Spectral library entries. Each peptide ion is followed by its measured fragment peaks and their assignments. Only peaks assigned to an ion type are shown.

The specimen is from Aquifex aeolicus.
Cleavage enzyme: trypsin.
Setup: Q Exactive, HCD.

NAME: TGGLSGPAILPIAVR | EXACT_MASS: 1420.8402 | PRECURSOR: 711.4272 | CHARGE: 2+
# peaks
157.134(2216) (internal-AI-CO)
159.076(2273) (b(2))
175.119(2986) (y(1))
185.129(2146) (internal-AI)
201.123(2297) (internal-LS)
216.098(5183) (b(3))
555.360(7161) (y(5))
668.442(3942) (y(6))
949.619(10000) (y(9))
1006.643(7319) (y(10))
1093.672(8389) (y(11))
Reliability: high

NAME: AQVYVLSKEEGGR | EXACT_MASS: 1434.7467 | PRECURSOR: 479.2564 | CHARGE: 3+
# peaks
172.108(689) (a(2))
175.119(1060) (y(1))
183.077(5082) (b(2)-NH3)
183.113(2207) (internal-LS-H2O)
185.165(1388) (internal-VL-CO)
200.103(10000) (b(2))
200.140(993) (internal-QV-CO)
201.123(679) (internal-LS)
213.158(452) (internal-VL)
216.133(1028) (internal-SK)
228.136(624) (internal-QV)
235.144(5771) (internal-VY-CO)
263.139(7179) (internal-VY)
289.162(1128) (y(3))
299.173(1477) (b(3))
329.659(475) (y(6)-NH3²⁺)
362.204(1991) (internal-VYV)
376.223(459) (internal-YVL)
381.691(1755) (y(7)²⁺)
418.204(1609) (y(4))
438.233(5389) (y(8)²⁺)
487.766(3787) (y(9)²⁺)
547.245(3533) (y(5))
565.301(1032) (b(10)-H2O²⁺)
569.299(5758) (y(10)²⁺)
618.832(5916) (y(11)²⁺)
674.350(2304) (y(12)-NH3²⁺)
675.344(3365) (y(6))
762.374(8082) (y(7))
875.458(7910) (y(8))
974.527(3355) (y(9))
Reliability: high